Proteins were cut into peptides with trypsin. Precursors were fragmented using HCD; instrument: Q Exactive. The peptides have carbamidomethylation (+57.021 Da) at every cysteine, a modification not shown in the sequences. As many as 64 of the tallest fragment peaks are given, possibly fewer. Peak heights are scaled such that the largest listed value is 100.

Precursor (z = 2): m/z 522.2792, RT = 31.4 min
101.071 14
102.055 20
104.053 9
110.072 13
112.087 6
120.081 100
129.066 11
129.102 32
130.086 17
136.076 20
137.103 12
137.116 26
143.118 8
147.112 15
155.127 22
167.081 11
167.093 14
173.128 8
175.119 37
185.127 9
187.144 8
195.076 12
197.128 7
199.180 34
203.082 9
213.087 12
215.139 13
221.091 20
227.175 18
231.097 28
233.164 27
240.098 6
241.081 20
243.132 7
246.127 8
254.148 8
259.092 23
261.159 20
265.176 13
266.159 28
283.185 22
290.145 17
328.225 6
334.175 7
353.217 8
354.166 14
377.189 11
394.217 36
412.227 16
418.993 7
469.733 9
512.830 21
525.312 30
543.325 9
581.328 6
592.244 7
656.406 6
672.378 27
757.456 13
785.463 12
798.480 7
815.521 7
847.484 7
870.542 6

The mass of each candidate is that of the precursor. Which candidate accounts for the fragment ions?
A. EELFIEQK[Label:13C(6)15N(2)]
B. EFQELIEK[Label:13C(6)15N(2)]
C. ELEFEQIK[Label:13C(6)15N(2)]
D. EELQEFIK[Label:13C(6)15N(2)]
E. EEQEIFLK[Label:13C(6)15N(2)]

A, that is, EELFIEQK[Label:13C(6)15N(2)]. Compare the matched b and y ions: 7 for A, 1 for B, 4 for C, 4 for D and 3 for E.

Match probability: 99%
Peak assignments: 101.071 = imm. Q, 102.055 = a1, 120.081 = imm. F, 137.116 = y1-18, 155.127 = y1, 231.097 = a2, 241.081 = b2-18, 259.092 = b2, 265.176 = y2-18, 266.159 = y2-17, 283.185 = y2, 354.166 = b3-18, 394.217 = y3-18, 412.227 = y3, 525.312 = y4, 672.378 = y5, 785.463 = y6